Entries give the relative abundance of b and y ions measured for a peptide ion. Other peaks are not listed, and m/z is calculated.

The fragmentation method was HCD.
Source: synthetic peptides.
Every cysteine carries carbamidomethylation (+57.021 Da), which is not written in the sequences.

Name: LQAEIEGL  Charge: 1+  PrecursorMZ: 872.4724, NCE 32
132.102(5%) y1
189.123(5%) y2
242.150(100%) b2
313.187(63%) b3
318.166(10%) y3
431.250(8%) y4
442.230(93%) b4
555.314(11%) b5
684.356(3%) b6

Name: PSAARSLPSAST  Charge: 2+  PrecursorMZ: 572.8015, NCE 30
120.066(43%) y1
185.092(25%) b2
207.098(63%) y2
256.129(16%) b3
278.135(3%) y3
327.166(2%) b4
342.195(15%) b7++
390.722(18%) b8++
434.238(38%) b9++
462.219(52%) y5
469.756(68%) b10++
483.267(5%) b5
513.272(65%) b11++
570.299(6%) b6
575.304(2%) y6
683.383(100%) b7
780.436(3%) b8
818.437(3%) y8
867.468(27%) b9
889.474(5%) y9
938.505(92%) b10
960.511(19%) y10
1025.537(17%) b11
1047.543(25%) y11

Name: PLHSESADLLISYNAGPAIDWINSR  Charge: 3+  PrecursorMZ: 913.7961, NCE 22
175.119(3%) y1
262.151(6%) y2
376.194(21%) y3
475.733(10%) b9++
489.278(12%) y4
532.275(26%) b10++
536.283(51%) y9++
564.793(34%) y10++
588.817(18%) b11++
600.312(15%) y11++
632.333(18%) b12++
657.333(15%) y12++
675.357(18%) y5
713.864(1%) b13++
722.347(4%) b7
738.865(12%) y13++
770.886(32%) b14++
782.381(13%) y14++
790.384(54%) y6
806.404(88%) b15++
834.915(28%) b16++
837.374(7%) b8
838.923(7%) y15++
895.465(1%) y16++
903.468(16%) y7
918.960(16%) b18++
950.458(19%) b9
974.505(4%) y8
975.502(19%) b19++
1033.016(10%) b20++
1063.542(37%) b10
1071.558(79%) y9
1126.055(9%) b21++
1128.580(100%) y10
1176.626(34%) b11
1182.597(9%) b22++
1199.617(34%) y11
1239.619(1%) b23++
1263.658(9%) b12
1313.660(28%) y12
1426.721(3%) b13
1476.723(6%) y13
1540.764(4%) b14
1563.755(15%) y14
1611.801(12%) b15
1668.823(12%) b16

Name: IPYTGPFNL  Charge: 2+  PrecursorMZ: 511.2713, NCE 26
132.102(67%) y1
211.144(7%) b2
246.145(35%) y2
532.277(100%) b5
629.329(44%) b6
776.398(93%) b7
890.441(67%) b8